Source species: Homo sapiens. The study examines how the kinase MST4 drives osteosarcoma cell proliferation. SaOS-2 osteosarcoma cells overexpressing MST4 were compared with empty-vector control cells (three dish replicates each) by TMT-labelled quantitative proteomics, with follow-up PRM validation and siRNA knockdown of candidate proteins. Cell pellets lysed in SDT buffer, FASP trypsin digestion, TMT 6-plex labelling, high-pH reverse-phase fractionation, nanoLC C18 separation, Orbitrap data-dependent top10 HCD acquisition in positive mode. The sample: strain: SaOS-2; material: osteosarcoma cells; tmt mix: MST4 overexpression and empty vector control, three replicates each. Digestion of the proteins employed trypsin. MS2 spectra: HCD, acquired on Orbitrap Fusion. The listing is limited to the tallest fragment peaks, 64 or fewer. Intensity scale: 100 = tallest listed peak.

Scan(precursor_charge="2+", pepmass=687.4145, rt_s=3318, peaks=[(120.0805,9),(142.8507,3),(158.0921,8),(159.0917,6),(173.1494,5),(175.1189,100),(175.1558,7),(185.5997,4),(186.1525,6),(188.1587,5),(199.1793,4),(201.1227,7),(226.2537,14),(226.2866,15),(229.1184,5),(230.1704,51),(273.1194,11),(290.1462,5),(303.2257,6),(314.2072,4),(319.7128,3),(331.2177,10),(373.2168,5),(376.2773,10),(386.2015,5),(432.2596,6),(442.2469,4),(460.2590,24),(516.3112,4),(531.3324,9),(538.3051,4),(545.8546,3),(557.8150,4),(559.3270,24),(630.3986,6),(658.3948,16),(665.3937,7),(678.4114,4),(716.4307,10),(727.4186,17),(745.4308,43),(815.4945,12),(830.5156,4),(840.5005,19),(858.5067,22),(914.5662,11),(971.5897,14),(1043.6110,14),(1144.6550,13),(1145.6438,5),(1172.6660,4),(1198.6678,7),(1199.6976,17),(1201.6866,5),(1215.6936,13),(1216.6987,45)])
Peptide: (+229.16)-TEVVSLLLDR
Chance of being right: 99%
Molecular formula: C58[13C]4H109N14[15N]O19 | Calculated mass: 1372.8129 Da | Precursor mass error: +1.1 ppm | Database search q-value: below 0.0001 | Protein match: Ankyrin repeat domain-containing protein 17 (ANKRD17, O75179) | Protein positions: 1265-1274 | Species: Homo sapiens
Annotation: 158.0921 y1-NH3, 175.1189 y1, 201.1227 SL internal, 229.1184 EV internal, 230.1704 tag ion, 273.1194 y2-NH3, 290.1462 y2, 303.2257 a1, 314.2072 SLL internal, 331.2177 b1, 386.2015 y3-NH3, 432.2596 a2, 442.2469 b2-H2O, 460.2590 b2, 516.3112 y4, 531.3324 a3, 559.3270 b3, 630.3986 a4, 658.3948 b4, 678.4114 p-H2O 2+, 716.4307 y6, 727.4186 b5-H2O, 745.4308 b5, 815.4945 y7, 830.5156 a6, 840.5005 b6-H2O, 858.5067 b6, 914.5662 y8, 971.5897 b7, 1043.6110 y9, 1199.6976 b9